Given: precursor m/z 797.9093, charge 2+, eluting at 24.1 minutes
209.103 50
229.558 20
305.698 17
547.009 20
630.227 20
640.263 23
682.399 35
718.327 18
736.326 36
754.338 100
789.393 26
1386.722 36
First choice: HAMGTSTNIPANPKR
Reliability: tentative, 60%
Competing matches: anything else, tentative, 40%
Identified fragments:
  209.103 b2
  682.399 y6
  789.393 p-NH3(2+)
  1386.722 y13

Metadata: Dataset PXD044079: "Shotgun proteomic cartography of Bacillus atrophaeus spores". Organism: Bacillus atrophaeus ATCC 9372. Shotgun proteomics was used to catalogue the proteome of Bacillus atrophaeus spores, a biological indicator used to test decontamination procedures. Four spore protein samples were analysed. Conditions of this sample: strain: ATCC 9372; material: spores; extract: SDS-PAGE single band, trypsin digest. Proteolysis: trypsin. The instrument used was Q Exactive HF.